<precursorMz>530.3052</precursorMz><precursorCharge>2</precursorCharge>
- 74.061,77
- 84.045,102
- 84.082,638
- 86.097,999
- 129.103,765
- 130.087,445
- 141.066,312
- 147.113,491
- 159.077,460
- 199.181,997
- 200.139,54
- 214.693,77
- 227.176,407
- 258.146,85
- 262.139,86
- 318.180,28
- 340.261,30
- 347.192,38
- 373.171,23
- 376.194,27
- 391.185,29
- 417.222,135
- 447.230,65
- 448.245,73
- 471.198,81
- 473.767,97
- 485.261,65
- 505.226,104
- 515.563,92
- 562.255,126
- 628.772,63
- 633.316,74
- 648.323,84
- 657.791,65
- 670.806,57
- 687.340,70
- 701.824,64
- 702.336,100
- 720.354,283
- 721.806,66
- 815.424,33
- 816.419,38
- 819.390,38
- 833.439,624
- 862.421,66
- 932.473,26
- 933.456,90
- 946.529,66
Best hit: IILSKNEDK - high
PTMs: none
Precursor error: -1.3 ppm
Explained intensity: 74%
Taxon: Plasmodium falciparum
Neutral mass: 1058.596 Da
Fragment matches: 147.113: y1, 262.139: y2, 391.185: y3, 505.226: y4, 633.316: y5, 720.354: y6, 833.439: y7, 417.222: y7^2, 946.529: y8, 473.767: y8^2, 227.176: b2, 340.261: b3, 129.103: y1-H2O, 130.087: y1-NH3, 373.171: y3-H2O, 702.336: y6-H2O, 815.424: y7-H2O, 816.419: y7-NH3, 448.245: b8-H2O^2, 199.181: a2, 84.045: immonium E-H2O, 84.082: immonium K-NH3, 86.097: immonium L/I

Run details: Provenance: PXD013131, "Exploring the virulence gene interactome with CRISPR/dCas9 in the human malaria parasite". Derived from Plasmodium falciparum 3D7. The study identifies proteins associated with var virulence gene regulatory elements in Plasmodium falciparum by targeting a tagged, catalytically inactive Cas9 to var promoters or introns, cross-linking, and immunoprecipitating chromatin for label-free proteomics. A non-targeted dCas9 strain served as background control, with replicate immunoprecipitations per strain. Formaldehyde cross-linked ring-stage parasites, nuclear chromatin sonicated, anti-HA immunoprecipitation of dCas9-3HA, on-bead trypsin/LysC digestion, C18 StageTip desalting; nanoLC-MS/MS data-dependent label-free on Q Exactive HF-X. The sample: strain: 3D7. Digestion enzyme: trypsin. Mass spectrometer Q Exactive HF-X, fragmentation HCD.